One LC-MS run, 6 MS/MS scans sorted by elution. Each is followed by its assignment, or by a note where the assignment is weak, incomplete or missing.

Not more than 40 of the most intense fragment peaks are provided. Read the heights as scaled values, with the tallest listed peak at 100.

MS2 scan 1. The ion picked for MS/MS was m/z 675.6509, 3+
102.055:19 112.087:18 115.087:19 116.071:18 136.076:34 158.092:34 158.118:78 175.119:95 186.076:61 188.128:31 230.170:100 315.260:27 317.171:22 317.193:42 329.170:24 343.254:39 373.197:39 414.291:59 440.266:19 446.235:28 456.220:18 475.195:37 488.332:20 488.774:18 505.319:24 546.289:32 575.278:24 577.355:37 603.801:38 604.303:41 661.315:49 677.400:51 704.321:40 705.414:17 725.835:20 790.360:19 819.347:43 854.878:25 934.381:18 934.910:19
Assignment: [TMT6plex]-IAYQRN[Deamidated]DDDEEEAAR (0.90)
Modifications: a TMT 6/10/11-plex tag on the N-terminus and deamidation on N6
Explained intensity: 66%
Neutral mass: 2023.931 Da
Order not fixed by the main ion series: R5-N6
Annotated peaks: imm E at 102.055 | imm R-NH3 at 112.087 | imm Y at 136.076 | y1-NH3 at 158.092 | y1 at 175.119 | cleaved tag at 230.170 | a1 at 315.260 | y3 at 317.193 | b1 at 343.254 | b2 at 414.291 | y4 at 446.235 | b6^2+ at 488.774 | b7^2+ at 546.289 | y5 at 575.278 | b3 at 577.355 | b8^2+ at 603.801 | b8^2+ isotope at 604.303 | b9^2+ at 661.315 | y6 at 704.321 | b4 at 705.414 | b10^2+ at 725.835 | b11^2+ at 790.360 | y7 at 819.347 | b12^2+ at 854.878 | y8 at 934.381

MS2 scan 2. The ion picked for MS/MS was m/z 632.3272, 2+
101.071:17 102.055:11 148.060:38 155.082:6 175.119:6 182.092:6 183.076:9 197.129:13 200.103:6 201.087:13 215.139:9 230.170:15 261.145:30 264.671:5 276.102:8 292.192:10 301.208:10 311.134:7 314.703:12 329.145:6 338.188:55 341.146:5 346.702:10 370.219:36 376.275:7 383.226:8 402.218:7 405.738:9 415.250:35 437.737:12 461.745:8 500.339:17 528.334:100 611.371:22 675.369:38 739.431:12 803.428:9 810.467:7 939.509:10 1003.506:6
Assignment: [TMT6plex]-ANLM[Oxidation]QAEIE (0.99)
Modifications: a TMT 6/10/11-plex tag on the N-terminus and oxidation on M4
Explained intensity: 66%
Neutral mass: 1262.640 Da
Order not fixed by the main ion series: A6-E7
Annotated peaks: imm Q at 101.071 | imm E at 102.055 | y1 at 148.060 | AE-H2O internal at 183.076 | QA internal at 200.103 | AE internal at 201.087 | cleaved tag at 230.170 | y2 at 261.145 | M[Oxidation]Q internal at 276.102 | b1 at 301.208 | QAE-H2O internal at 311.134 | QAE internal at 329.145 | b2 at 415.250 | a3 at 500.339 | b3 at 528.334 | b4-CH4SO at 611.371 | b4 at 675.369 | b5-CH4SO at 739.431 | b5 at 803.428 | b6-CH4SO at 810.467 | b7-CH4SO at 939.509 | b7 at 1003.506

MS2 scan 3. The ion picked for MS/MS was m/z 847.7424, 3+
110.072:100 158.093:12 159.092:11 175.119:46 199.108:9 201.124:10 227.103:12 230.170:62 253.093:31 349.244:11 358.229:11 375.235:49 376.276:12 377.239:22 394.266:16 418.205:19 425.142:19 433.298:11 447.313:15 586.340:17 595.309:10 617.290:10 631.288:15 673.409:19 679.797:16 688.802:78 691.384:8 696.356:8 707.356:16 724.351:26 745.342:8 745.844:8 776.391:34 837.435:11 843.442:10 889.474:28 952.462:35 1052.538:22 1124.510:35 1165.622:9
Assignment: [TMT6plex]-FW[Dioxidation]ELDGDHDLYISQADLSR (0.90)
Modifications: a TMT 6/10/11-plex tag on the N-terminus and dioxidation on W2
Explained intensity: 79%
Neutral mass: 2540.205 Da
Order not fixed by the main ion series: G6-D7, S13-D16, L17-S18
Annotated peaks: imm H at 110.072 | y1-NH3 at 158.093 | imm W at 159.092 | y1 at 175.119 | IS internal at 201.124 | cleaved tag at 230.170 | DH internal at 253.093 | a1 at 349.244 | y3 at 375.235 | b1 at 377.239 | DGDH internal at 425.142 | b2 at 595.309 | b8^2+ at 631.288 | b9-H2O^2+ at 679.797 | b9^2+ at 688.802 | a3 at 696.356 | b3 at 724.351 | b10^2+ at 745.342 | b10^2+ isotope at 745.844 | y7 at 776.391 | b4 at 837.435 | y8 at 889.474 | b5 at 952.462 | y9 at 1052.538 | b7 at 1124.510 | y10 at 1165.622

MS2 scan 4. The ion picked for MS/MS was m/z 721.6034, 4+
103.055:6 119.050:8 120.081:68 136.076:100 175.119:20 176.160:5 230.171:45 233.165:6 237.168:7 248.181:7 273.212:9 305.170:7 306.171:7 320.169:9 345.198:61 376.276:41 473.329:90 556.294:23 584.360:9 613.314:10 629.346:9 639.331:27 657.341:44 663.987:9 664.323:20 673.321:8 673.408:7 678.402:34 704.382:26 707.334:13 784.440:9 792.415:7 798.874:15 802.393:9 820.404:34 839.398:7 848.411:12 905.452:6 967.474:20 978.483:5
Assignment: [TMT6plex]-DPNTYFIVGTAM[Oxidation]VYPEEAEPK[TMT6plex] + a calcium ion in place of two protons (+37.947 Da) (site open) (0.30) or [TMT6plex]-DPNTYFIVGTAMVYP[Oxidation]EEAEPK[TMT6plex] and a calcium ion in place of two protons (+37.947 Da), position not fixed by the fragments (0.05)
Same sequence; the site is what is uncertain.
Neutral mass: 2882.384 Da
Annotated peaks under the best match: imm F at 120.081 | imm Y at 136.076 | cleaved tag at 230.171 | y2^2+ at 237.168 | b1 at 345.198 | y1 at 376.276 | y2 at 473.329 | b3 at 556.294 | y3-H2O at 584.360 | a4 at 629.346 | b4-H2O at 639.331 | b4 at 657.341 | y4 at 673.408 | y5-H2O at 784.440 | a5 at 792.415 | b5-H2O at 802.393 | b5 at 820.404 | b6 at 967.474

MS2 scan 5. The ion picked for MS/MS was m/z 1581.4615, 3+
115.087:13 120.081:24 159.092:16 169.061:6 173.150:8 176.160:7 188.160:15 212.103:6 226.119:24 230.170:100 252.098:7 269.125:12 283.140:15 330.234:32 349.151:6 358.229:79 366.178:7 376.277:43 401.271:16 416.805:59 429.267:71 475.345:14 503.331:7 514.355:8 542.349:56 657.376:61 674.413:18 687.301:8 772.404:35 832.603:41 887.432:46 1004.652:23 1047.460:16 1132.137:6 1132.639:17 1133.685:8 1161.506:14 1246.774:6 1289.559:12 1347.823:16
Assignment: [TMT6plex]-QAIDDDC[Carbamidomethyl]NQTGQM[Oxidation]TAGLLDWPQGTFASQVTLEGDK[TMT6plex]VK[TMT6plex] isolated at M+1 (0.60) or [TMT6plex]-QAIDDDC[Carbamidomethyl]NQTGQMTAGLLDW[Oxidation]PQGTFASQVTLEGDK[TMT6plex]VK[TMT6plex] isolated at M+1 (0.20)
Same sequence; the site is what is uncertain.
Neutral mass: 4741.363 Da (M+1 peak)
Annotated peaks under the best match: imm F at 120.081 | imm W at 159.092 | PQ internal at 226.119 | cleaved tag at 230.170 | PQG internal at 283.140 | a1 at 330.234 | b1 at 358.229 | y1 at 376.277 | a2 at 401.271 | y3^2+ at 416.805 | b2 at 429.267 | y2 at 475.345 | a3 at 514.355 | b3 at 542.349 | b4 at 657.376 | y8^2+ at 674.413 | b5 at 772.404 | y3 at 832.603 | b6 at 887.432 | y5 at 1004.652 | b7 at 1047.460 | y17^2+ at 1132.137 | y17^2+ isotope at 1132.639 | y6 at 1133.685 | b8 at 1161.506 | y7 at 1246.774 | b9 at 1289.559 | y8 at 1347.823

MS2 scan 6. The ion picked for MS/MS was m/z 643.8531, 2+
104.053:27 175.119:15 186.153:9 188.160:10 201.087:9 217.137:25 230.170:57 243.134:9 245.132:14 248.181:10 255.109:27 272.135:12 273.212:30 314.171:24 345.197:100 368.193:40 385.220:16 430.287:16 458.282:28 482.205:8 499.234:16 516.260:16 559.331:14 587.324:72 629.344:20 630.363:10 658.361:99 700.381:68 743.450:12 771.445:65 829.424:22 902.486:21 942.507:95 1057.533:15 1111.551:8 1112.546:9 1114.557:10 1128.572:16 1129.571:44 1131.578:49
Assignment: [TMT6plex]-DLEALMLD[Dehydrated]R (0.90)
Modifications: a TMT 6/10/11-plex tag on the N-terminus and dehydration on D8
Explained intensity: 81%
Neutral mass: 1285.692 Da
Order not fixed by the main ion series: none
Annotated peaks: imm M at 104.053 | y1 at 175.119 | EA internal at 201.087 | LM-CO internal at 217.137 | cleaved tag at 230.170 | LE internal at 243.134 | LM internal at 245.132 | y2-NH3 at 255.109 | y2 at 272.135 | LEA internal at 314.171 | b1 at 345.197 | y3-NH3 at 368.193 | y3 at 385.220 | a2 at 430.287 | b2 at 458.282 | y4-NH3 at 499.234 | y4 at 516.260 | a3 at 559.331 | b3 at 587.324 | y5 at 629.344 | a4 at 630.363 | b4 at 658.361 | y6 at 700.381 | a5 at 743.450 | b5 at 771.445 | y7 at 829.424 | b6 at 902.486 | y8 at 942.507

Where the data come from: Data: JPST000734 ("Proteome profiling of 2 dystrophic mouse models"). Taxonomy: Mus musculus. Sample details: strain: C57BL/6 background; material: tibialis anterior muscle; health: mixed: healthy and Duchenne muscular dystrophy models; multiplexed genotypes: wild type, mdx, mdx52 (3 mice each); fraction: IEF fraction 13. Proteolysis: trypsin. Instrument: Q Exactive, HCD.